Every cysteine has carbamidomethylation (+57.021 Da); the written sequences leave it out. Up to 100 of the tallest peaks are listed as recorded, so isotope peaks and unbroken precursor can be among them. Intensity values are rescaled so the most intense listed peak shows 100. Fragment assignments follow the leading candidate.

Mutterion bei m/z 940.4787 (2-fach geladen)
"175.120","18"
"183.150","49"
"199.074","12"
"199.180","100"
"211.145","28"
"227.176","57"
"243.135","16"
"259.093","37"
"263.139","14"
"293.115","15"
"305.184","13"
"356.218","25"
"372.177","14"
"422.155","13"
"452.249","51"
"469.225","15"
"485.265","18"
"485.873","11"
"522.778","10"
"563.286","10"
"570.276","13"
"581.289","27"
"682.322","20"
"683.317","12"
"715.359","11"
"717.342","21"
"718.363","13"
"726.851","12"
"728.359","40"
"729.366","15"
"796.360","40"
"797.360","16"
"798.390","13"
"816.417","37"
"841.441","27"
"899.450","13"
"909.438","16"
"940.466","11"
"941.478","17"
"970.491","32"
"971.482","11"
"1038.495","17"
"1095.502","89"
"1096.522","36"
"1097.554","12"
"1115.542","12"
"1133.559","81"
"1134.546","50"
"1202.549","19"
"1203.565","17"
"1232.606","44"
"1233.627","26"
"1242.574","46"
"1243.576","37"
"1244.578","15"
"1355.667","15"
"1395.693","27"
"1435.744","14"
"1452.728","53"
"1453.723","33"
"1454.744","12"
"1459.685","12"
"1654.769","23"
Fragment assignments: 305.184 y3 +GTK; 452.249 y4 +F; 581.289 y5 +E; 728.359 y6 +F; 841.441 y7 +I; 970.491 y8 +E; 1133.559 y9 +Y; 1232.606 y10 +V; 1395.693 y11 +Y; 227.176 b2 +II; 356.218 b3 +E; 485.265 b4 +E; 563.286 y5-H2O; 1115.542 y9-H2O; 199.180 a2; 372.177 internal IEE; 422.155 internal EEY; 729.366 y6 iso1
Top candidate: IIEEYVYEIFEFGTK (confidence 99%)
Modifications: none; Theoretical neutral mass: 1878.9291 Da; Precursor neutral mass: 1878.943 Da; Residues the ladder does not order: G13-K15
Probably mixed in: TPLEEFVTSESFPLFGEINTENYR, 3+, precursor 940.46. Ions: 175.120 y1; 570.276 b5; 717.342 b6; 796.360 y6; 816.417 b7; 909.438 y7; 1095.502 y9; 1242.574 y10; 1355.667 y11

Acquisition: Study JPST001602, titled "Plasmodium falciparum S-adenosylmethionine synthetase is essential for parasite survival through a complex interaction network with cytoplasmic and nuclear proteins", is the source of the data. Recorded for this sample: organism: Plasmodium falciparum; strain: NF54; extract: streptavidin pull-down of biotinylated proteins; method: nanoLC-MS/MS Orbitrap Exploris 480 DDA positive mode. The digesting enzyme was trypsin. The method of fragmentation was HCD.